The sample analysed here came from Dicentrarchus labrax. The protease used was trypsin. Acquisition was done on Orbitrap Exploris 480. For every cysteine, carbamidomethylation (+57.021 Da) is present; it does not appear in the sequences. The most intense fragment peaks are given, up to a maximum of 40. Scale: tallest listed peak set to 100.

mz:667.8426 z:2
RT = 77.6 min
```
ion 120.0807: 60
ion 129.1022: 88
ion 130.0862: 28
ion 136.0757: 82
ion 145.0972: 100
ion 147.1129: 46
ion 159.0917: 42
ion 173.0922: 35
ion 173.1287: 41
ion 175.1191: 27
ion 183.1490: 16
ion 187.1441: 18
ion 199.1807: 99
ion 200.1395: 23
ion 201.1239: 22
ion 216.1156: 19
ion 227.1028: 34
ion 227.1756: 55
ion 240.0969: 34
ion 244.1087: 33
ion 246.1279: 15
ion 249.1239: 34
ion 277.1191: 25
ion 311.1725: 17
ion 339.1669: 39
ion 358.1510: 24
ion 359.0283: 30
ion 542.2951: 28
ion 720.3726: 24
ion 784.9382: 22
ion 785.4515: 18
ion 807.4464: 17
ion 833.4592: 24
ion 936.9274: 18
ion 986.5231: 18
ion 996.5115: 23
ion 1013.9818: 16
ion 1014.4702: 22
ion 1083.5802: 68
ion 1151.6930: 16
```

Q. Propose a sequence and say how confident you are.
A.
  [Gln->pyro-Glu]-QQVYLQMNSLK | confident, 99%

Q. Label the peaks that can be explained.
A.
- y1-H2O, 129.10
- Y immonium, 136.08
- y1, 147.11
- b3, 339.17
- b2, 240.10
- y1-NH3, 130.09
- y6, 720.37
- y7, 833.46
- y8, 996.51
- a3, 311.17

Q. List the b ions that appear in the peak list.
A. b2 and b3.

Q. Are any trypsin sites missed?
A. Missed sites: 0.

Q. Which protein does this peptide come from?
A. Ig-like domain-containing protein (A0A8C4GX01), residues 96 to 106; number of other genes with the same peptide: 42.

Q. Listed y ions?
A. y1, y6, y7 and y8.